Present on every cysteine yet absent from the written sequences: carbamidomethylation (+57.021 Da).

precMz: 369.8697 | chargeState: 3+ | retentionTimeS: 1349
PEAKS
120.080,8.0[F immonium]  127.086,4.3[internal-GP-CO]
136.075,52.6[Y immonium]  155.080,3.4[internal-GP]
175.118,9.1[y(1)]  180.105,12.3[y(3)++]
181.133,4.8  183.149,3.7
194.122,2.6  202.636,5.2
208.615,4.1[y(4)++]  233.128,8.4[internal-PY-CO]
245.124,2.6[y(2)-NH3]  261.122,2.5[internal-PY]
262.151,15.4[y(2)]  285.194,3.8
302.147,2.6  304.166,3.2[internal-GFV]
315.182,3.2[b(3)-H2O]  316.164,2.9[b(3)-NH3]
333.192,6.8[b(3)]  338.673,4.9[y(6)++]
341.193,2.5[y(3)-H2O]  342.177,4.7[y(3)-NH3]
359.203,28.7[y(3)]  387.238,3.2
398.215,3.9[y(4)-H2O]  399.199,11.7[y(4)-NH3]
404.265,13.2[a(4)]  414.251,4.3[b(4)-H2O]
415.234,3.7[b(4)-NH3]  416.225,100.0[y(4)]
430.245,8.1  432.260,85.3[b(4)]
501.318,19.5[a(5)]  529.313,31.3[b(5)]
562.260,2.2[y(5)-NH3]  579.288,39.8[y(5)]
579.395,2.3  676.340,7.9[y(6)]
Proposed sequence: KGFVPYGPSR
Confidence: 99%
Not ruled out: nothing close
PTMs: none
Formula: C52H78N14O13
Theoretical neutral mass: 1106.5873 Da
Error: -0.0 ppm
Bond coverage: 7 of 9
Species: Ferrimicrobium acidiphilum
Stretches of unproven order: K1-F3

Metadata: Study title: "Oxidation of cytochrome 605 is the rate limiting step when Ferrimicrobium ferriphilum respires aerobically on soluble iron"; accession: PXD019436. The sample derives from Ferrimicrobium acidiphilum DSM 19497. Protease used: trypsin. Setup: Orbitrap Fusion, HCD.